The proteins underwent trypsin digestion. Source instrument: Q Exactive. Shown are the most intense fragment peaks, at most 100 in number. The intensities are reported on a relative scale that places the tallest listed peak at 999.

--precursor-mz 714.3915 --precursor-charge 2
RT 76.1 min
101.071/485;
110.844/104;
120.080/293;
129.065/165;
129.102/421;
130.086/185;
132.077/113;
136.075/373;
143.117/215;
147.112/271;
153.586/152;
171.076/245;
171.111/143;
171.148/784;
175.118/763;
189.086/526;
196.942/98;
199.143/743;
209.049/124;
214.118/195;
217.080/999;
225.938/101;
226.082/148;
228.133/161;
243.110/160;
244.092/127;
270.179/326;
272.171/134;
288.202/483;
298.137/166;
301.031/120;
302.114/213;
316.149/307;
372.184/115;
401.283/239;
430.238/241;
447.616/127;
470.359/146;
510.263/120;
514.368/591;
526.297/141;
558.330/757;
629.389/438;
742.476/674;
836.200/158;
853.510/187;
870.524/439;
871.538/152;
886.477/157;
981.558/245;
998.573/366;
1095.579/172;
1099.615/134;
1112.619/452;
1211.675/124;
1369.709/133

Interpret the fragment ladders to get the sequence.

At charge 2+, a precursor m/z of 714.3915 gives a neutral mass of 1426.768 Da.

y ladder, starting at 19.018 for water plus a proton, read from the C-terminus:
y1 175.118: +156.100 = R
y2 288.202: +113.084 = L/I
y3 401.283: +113.081 = L/I
y4 514.368: +113.085 = L/I
y5 629.389: +115.021 = D
y6 742.476: +113.087 = L/I
y7 870.524: +128.048 = Q
y9 1112.619: +242.095 = perhaps N + Q (order unknown)
MH+ exceeds the last y ion by 315.16, corresponding to a gap (residues unknown)

b-ion series, N-terminus onward, starting at 1.007 (a proton):
b2 217.080: +216.073 = perhaps D + T, or E + S (order unknown)
b3 316.149: +99.069 = V

Partial sequence: <gap 216.073>V<gap 242.095>QLDLLLR. Leu and Ile weigh the same, so both are written L.

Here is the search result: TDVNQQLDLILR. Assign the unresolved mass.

216.073 Da is TD, whose residues add up to 216.075.
242.095 Da is NQ, whose residues add up to 242.102.
Whole peptide: calculated 1426.778 Da, measured 1426.768.

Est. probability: 99%
Peak identities: 101.071 imm(Q) | 175.118 y1 | 189.086 a2 | 217.080 b2 | 288.202 y2 | 298.137 b3-H2O | 316.149 b3 | 401.283 y3 | 514.368 y4 | 629.389 y5 | 742.476 y6 | 853.510 y7-NH3 | 870.524 y7 | 981.558 y8-NH3 | 1112.619 y9